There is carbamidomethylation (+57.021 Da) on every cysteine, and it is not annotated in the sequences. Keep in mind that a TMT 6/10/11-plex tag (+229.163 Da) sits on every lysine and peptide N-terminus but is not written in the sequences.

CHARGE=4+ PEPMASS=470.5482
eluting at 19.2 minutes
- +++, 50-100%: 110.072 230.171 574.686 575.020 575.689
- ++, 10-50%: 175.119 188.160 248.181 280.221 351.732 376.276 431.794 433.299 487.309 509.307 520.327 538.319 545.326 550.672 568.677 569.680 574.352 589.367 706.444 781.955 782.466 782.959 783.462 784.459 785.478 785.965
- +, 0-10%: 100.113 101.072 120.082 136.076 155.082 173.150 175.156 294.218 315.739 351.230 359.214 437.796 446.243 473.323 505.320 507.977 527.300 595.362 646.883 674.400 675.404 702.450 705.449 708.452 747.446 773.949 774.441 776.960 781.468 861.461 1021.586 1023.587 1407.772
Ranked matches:
1. KDSLDKEK (99%)
Elemental formula: C72[13C]16H151N15[15N]4O24
Calculated monoisotopic mass: 1878.1598 Da
Explained intensity: 25%
Backbone bonds with an ion: 5 of 7
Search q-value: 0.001
Protein match: Ceruloplasmin (CP, P00450)
Protein's organism: Homo sapiens
Measured neutral mass: 1878.164 Da
Stretches of unproven order: S3-D5
Labelled peaks:
* 230.171 = tag ion
* 294.218 = b1²⁺
* 351.732 = b2²⁺
* 376.276 = y1
* 431.794 = y3²⁺
* 487.309 = y2-H2O
* 505.320 = y2
* 509.307 = b5²⁺
* 589.367 = y6²⁺
* 646.883 = y7²⁺
* 702.450 = b2

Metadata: The biological source of the sample is Homo sapiens. The sample: run type: fraction series; material: synovial tissue; mixed groups: rheumatoid arthritis pools and osteoarthritis pools; extract: high pH reversed-phase peptide fraction. Protease for the digest: trypsin. These are HCD spectra acquired on Q Exactive.